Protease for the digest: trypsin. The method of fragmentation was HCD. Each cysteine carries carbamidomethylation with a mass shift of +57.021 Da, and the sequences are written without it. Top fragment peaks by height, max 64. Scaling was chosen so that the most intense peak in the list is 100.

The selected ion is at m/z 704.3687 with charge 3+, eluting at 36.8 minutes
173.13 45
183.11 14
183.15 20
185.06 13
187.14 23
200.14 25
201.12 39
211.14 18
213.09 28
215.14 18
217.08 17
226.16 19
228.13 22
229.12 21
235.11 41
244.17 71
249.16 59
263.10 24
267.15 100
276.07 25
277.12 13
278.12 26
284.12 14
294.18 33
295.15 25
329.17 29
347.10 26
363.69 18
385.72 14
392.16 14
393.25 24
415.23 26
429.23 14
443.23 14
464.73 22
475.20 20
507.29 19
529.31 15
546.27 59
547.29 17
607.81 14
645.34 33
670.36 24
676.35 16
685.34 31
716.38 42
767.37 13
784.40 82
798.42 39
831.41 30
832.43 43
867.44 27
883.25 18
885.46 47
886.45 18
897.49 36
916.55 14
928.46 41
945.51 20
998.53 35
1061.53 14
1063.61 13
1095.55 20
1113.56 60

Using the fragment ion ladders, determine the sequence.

At charge 3+, a precursor m/z of 704.3687 gives a neutral mass of 2110.084 Da.

With water plus a proton (19.018) as the starting point, the y ladder from the C-terminus reads:
y2 294.18: +275.16 = a gap (could be F + K, in either order)
y3 393.25: +99.07 = V
y4 507.29: +114.04 = N
y5 670.36: +163.07 = Y
y6 784.40: +114.04 = N
y7 897.49: +113.09 = L/I
Gap from the last y ion to MH+: 1213.60 = a stretch that the mass alone does not identify

b series, read from the N-terminus, beginning at a proton (1.007):
b2 276.07: +275.06 = a gap (could be C(+57.02) + D, in either order)
b3 347.10: +71.03 = A
b4 475.20: +128.10 = K
b6 685.34: +210.14 = a gap (could be L/I + P, in either order)
b7 798.42: +113.08 = L/I
b8 885.46: +87.04 = S
b9 998.53: +113.07 = L/I
b10 1113.56: +115.03 = D

The complement of y 897.49 lies 101.05 from b 1113.56: T

The steps fix <gap 275.06>AK<gap 210.14>LSLDTLNYNV<gap 275.16>, where a mass stands for residues that they leave open. Each L may be isoleucine.

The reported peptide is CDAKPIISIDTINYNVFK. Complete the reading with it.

The gap of 275.06 is C(+57.02)D, calculated 275.058.
The gap of 210.14 is PI, calculated 210.137.
The gap of 275.16 is FK, calculated 275.163.
Calculated mass 2110.077 Da; observed 2110.084 Da.

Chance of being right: 0.99
Marked peaks: 294.18 = y2+; 393.25 = y3+; 507.29 = y4+; 670.36 = y5+; 784.40 = y6+; 897.49 = y7+; 276.07 = b2+; 347.10 = b3+; 475.20 = b4+; 685.34 = b6+; 798.42 = b7+; 885.46 = b8+; 443.23 = b8++; 998.53 = b9+; 1113.56 = b10+; 607.81 = b11++; 767.37 = y6-NH3+; 278.12 = b5-NH3++; 867.44 = b8-H2O+; 1095.55 = b10-H2O+; 429.23 = internal ISID